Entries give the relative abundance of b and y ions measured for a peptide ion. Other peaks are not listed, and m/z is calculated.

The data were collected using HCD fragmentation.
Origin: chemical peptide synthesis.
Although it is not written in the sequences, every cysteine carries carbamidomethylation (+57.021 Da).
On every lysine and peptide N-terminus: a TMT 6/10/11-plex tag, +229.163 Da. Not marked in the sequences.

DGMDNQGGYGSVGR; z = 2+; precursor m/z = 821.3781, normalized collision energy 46
175.119(7100) = y_1
232.140(2300) = y_2
331.209(1400) = y_3
345.197(7300) = b_1
402.219(5698) = b_2
418.241(900) = y_4
475.262(1500) = y_5
533.259(4700) = b_3
638.326(700) = y_6
648.286(10000) = b_4
649.283(1500) = y_13++
695.347(1000) = y_7
752.369(1700) = y_8
762.329(3701) = b_5
880.427(800) = y_9
890.388(1600) = b_6
947.409(1200) = b_7
994.470(3701) = y_10
1004.430(2400) = b_8
1109.497(400) = y_11
1167.494(200) = b_9
1224.515(200) = b_10
1297.559(1400) = y_13

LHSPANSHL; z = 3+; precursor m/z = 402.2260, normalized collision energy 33
132.102(1700) = y_1
240.660(9800) = b_2++
269.161(4299) = y_2
284.176(3701) = b_3++
319.666(5298) = y_6++
332.703(400) = b_4++
343.254(10000) = b_1
356.193(1500) = y_3
368.221(1400) = b_5++
425.243(900) = b_6++
468.759(900) = b_7++
470.236(2100) = y_4
480.313(7900) = b_2
541.273(3899) = y_5
567.345(3501) = b_3
638.326(3899) = y_6

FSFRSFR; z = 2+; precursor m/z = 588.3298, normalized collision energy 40
175.119(10000) = y_1
283.164(300) = y_4++
322.187(1300) = y_2
377.239(3501) = b_1
384.224(2900) = b_4++
409.219(2500) = y_3
427.740(1200) = b_5++
464.271(4199) = b_2
501.274(1801) = b_6++
565.320(1000) = y_4
611.339(3201) = b_3
712.389(500) = y_5
767.440(1000) = b_4
799.421(900) = y_6
854.472(600) = b_5

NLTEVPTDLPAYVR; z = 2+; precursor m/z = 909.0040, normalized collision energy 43
175.119(4299) = y_1
274.187(700) = y_2
344.213(7798) = b_1
437.251(500) = y_3
457.297(3201) = b_2
508.288(500) = y_4
558.345(2900) = b_3
605.341(2400) = y_5
687.387(7300) = b_4
718.425(10000) = y_6
786.456(3201) = b_5
833.452(200) = y_7
934.499(200) = y_8
1031.552(1300) = y_9
1099.583(1000) = b_8
1130.620(700) = y_10
1212.667(200) = b_9
1259.663(300) = y_11
1360.711(300) = y_12
1473.795(300) = y_13

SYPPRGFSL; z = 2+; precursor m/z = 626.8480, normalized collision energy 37
132.102(800) = y_1
219.134(2800) = y_2
317.202(4900) = b_1
387.219(200) = y_7++
415.740(2800) = b_5++
444.250(600) = b_6++
480.266(10000) = b_2
517.785(700) = b_7++
561.301(1801) = b_8++
577.318(1100) = b_3
579.325(400) = y_5
676.378(1000) = y_6
773.430(4900) = y_7
936.494(2000) = y_8

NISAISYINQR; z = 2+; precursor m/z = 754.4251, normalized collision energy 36
175.119(6299) = y_1
303.178(600) = y_2
344.213(10000) = b_1
417.220(600) = y_3
457.297(3899) = b_2
544.329(3000) = b_3
615.366(5601) = b_4
693.368(700) = y_5
728.450(4099) = b_5
780.400(3601) = y_6
815.482(5400) = b_6
893.484(2400) = y_7
964.521(2400) = y_8
978.546(3601) = b_7
1051.553(8701) = y_9
1091.630(2200) = b_8
1164.637(3701) = y_10
1205.673(1300) = b_9
1333.731(2200) = b_10

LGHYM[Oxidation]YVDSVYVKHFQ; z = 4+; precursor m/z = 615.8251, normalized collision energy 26
147.076(2983) = y_1
269.171(1404) = b_3++
294.145(3860) = y_2
350.703(4912) = b_4++
394.734(1053) = y_4++
400.276(526) = b_2
424.220(8599) = b_5++
431.204(4036) = y_3
444.269(877) = y_5++
505.752(4736) = b_6++
525.800(1754) = y_6++
537.335(10000) = b_3
555.286(2983) = b_7++
575.335(526) = y_7++
587.634(877) = y_12+++
612.800(5439) = b_8++
618.851(4385) = y_8++
641.989(5791) = y_13+++
656.316(2632) = b_9++
676.364(7720) = y_9++
677.366(8599) = b_13+++
700.398(2456) = b_4
705.850(1930) = b_10++
723.052(4211) = b_14+++
725.898(5439) = y_10++
787.382(1053) = b_11++
788.462(1404) = y_4
807.430(8423) = y_11++
880.948(2983) = y_12++
887.530(526) = y_5

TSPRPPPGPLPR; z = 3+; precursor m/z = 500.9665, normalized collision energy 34
175.119(1600) = y_1
272.172(500) = y_2
318.695(700) = y_6++
331.218(800) = b_1
336.206(10000) = b_4++
367.221(2700) = y_7++
384.732(500) = b_5++
415.748(3401) = y_8++
418.250(3301) = b_2
433.258(200) = b_6++
482.309(600) = y_4
510.295(4099) = b_8++
539.330(800) = y_5
542.325(900) = y_10++
558.822(800) = b_9++
585.841(1000) = y_11++
615.364(5698) = b_10++
636.383(4600) = y_6
663.890(1000) = b_11++
671.404(1100) = b_4
733.436(2100) = y_7
830.488(6401) = y_8
1019.584(300) = b_8

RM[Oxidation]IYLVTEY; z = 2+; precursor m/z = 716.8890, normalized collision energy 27
182.081(1200) = y_1
311.124(400) = y_2
386.271(200) = b_1
405.231(500) = b_4++
412.171(1300) = y_3
461.773(2500) = b_5++
511.240(300) = y_4
511.307(4199) = b_6++
561.831(3899) = b_7++
626.352(10000) = b_8++
646.391(500) = b_3
809.454(600) = b_4
922.538(1801) = b_5
1021.607(3701) = b_6
1122.654(1200) = b_7
1251.697(600) = b_8

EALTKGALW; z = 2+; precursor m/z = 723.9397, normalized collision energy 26
205.097(200) = y_1
318.181(200) = y_2
359.213(900) = b_1
430.250(600) = b_2
501.323(1300) = b_5++
529.834(500) = b_6++
543.334(700) = b_3
565.353(4199) = b_7++
621.895(10000) = b_8++
644.382(400) = b_4
803.498(500) = y_5
904.545(900) = y_6
1017.629(600) = y_7
1088.667(1200) = y_8
1129.698(200) = b_7

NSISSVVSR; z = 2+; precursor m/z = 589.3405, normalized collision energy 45
175.119(10000) = y_1
262.151(1700) = y_2
344.213(3201) = b_1
361.219(1200) = y_3
431.245(5200) = b_2
460.288(900) = y_4
544.329(2500) = b_3
547.320(800) = y_5
631.361(3301) = b_4
634.352(1801) = y_6
718.393(5698) = b_5
747.436(700) = y_7
817.462(1899) = b_6
834.468(1100) = y_8
916.530(300) = b_7

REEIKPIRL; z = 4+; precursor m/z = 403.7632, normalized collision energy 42
132.102(600) = y_1
193.639(3501) = b_1++
249.674(600) = y_4++
258.161(2200) = b_2++
288.203(2800) = y_2
322.682(10000) = b_3++
372.238(6299) = b_5+++
379.224(1600) = b_4++
401.287(1600) = y_3
404.589(2600) = b_6+++
428.303(4600) = y_5++
484.845(700) = y_6++
498.340(7500) = y_4
515.314(500) = b_2
557.853(1801) = b_5++
613.887(600) = y_8++
644.357(1700) = b_3
662.921(300) = b_7++
757.441(1700) = b_4